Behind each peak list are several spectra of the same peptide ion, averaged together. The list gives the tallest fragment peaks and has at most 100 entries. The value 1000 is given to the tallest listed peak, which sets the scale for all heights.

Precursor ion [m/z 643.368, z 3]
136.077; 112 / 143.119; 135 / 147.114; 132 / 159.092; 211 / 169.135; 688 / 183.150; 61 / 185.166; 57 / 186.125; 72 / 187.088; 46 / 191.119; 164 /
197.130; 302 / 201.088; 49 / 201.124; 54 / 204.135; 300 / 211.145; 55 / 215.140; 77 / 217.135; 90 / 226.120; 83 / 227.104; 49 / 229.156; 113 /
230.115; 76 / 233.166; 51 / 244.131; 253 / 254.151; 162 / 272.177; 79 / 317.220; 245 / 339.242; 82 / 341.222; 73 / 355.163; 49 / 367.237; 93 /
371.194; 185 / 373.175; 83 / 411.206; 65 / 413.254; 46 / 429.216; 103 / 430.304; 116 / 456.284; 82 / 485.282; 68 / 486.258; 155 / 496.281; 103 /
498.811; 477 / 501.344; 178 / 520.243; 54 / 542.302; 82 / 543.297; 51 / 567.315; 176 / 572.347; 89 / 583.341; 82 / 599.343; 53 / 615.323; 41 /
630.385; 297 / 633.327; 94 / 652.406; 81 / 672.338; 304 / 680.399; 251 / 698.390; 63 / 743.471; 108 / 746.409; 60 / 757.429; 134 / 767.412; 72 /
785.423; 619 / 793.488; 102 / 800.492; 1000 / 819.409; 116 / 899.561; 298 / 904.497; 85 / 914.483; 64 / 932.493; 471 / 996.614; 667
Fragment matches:
147.114: y(1)
204.135: y(2)
317.220: y(3)
430.304: y(4)
501.344: y(5)
630.385: y(6)
743.471: y(7)
800.492: y(8)
899.561: y(9)
996.614: y(10)
498.811: y(10)^2
572.347: y(11)^2
244.131: b(2)
373.175: b(3)
187.088: b(3)^2
486.258: b(4)
672.338: b(5)
785.423: b(6)
932.493: b(7)
186.125: y(2)-H2O
226.120: b(2)-H2O
227.104: b(2)-NH3
355.163: b(3)-H2O
767.412: b(6)-H2O
914.483: b(7)-H2O
757.429: a(6)
904.497: a(7)
169.135: int(PV-CO)
197.130: int(PV)
201.088: int(EA)
254.151: int(PVG)
367.237: int(PVGI)
371.194: int(GIEA)
411.206: int(ELW-H2O)
413.254: int(LWL)
429.216: int(ELW)
496.281: int(PVGIE)
542.302: int(ELWL)
567.315: int(PVGIEA)
159.092: immonium W
543.297: int(ELWL) 13C
Matches:
* DKELWLFPVGIEALIGK, probability 0.99
PTMs: none; Bonds covered: 15 of 16; From protein: Ribosomal RNA small subunit methyltransferase F (rsmF, P76273); Species: Escherichia coli

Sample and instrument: The sample comes from Escherichia coli. How were the ions fragmented? By HCD.